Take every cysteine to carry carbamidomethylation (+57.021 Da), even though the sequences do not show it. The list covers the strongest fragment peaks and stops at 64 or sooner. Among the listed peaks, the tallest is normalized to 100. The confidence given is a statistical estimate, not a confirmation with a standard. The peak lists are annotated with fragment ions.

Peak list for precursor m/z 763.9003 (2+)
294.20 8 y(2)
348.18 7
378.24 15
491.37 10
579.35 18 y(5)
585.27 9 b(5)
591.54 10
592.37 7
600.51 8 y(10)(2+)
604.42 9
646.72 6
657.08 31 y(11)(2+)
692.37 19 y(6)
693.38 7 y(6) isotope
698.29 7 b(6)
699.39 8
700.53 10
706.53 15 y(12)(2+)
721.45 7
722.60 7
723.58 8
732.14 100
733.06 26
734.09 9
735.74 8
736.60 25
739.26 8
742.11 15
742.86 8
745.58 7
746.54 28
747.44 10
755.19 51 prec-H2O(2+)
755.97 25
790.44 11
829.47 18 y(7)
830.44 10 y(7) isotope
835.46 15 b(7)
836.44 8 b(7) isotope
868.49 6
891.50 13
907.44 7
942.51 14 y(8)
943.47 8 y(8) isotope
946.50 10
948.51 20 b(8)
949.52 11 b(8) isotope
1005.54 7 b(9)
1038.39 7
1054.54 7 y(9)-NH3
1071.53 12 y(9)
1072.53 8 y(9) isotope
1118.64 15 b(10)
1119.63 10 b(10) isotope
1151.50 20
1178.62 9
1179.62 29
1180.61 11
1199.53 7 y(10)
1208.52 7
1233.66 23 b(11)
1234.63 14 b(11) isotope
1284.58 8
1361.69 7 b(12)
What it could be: {"DVIQELHLGLDKM(ox)": "high"}
Molecular formula: C66H111N17O22S
Theoretical neutral mass: 1525.7810 Da
Precursor mass error: +3.3 ppm
Explained intensity: 43%
Bond coverage: 12 of 12
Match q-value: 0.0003
Stretches of unproven order: none

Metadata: Fragmentation by CID; spectra measured on Orbitrap Fusion ETD. The fragment scans are low resolution (about ±0.5 m/z). These are synthetic peptides, not a digest.